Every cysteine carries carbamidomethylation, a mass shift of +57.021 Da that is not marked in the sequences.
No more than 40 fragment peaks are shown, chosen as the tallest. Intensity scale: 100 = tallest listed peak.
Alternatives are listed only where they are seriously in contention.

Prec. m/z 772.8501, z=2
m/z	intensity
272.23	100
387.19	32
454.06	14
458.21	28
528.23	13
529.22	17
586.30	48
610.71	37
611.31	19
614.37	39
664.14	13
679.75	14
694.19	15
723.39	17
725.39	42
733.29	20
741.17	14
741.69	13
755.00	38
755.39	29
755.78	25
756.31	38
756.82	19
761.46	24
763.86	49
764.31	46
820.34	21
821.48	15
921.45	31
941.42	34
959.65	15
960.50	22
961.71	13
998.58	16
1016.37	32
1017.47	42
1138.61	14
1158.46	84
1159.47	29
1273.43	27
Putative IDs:
1. [Gln->pyro-Glu]-QVNPSDTSFQADPR - very high
Calculated mass: 1543.6903 Da
Precursor error: -3.0 ppm
Share of listed intensity explained: 50%
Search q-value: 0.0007
Taxon: Prymnesium parvum
Residues whose order the peaks leave open: Q1-N3, P4-D6, P13-R14
Ions assigned: 272.23 (y2) | 1158.46 (b11) | 763.86 (precursor-H2O(2+)) | 586.30 (y5) | 725.39 (b7) | 610.71 (y11(2+)) | 941.42 (b9-H2O) | 387.19 (y3) | 921.45 (y8) | 1159.47 (b11+i) | 458.21 (y4) | 1273.43 (b12) | 820.34 (y7) | 733.29 (y6)

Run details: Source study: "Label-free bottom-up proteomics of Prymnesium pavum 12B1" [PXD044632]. organism=Prymnesium parvum. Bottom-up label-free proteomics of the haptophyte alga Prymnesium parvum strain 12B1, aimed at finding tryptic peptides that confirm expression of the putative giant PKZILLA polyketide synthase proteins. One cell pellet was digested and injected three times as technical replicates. Sample conditions: strain: 12B1; material: lyophilized cell pellet; extract: tryptic peptides (urea/SDS lysate). The digestion used trypsin. The fragmentation method was CID, and the measurements were made on Orbitrap Fusion. The fragment scans are low resolution (about ±0.5 m/z).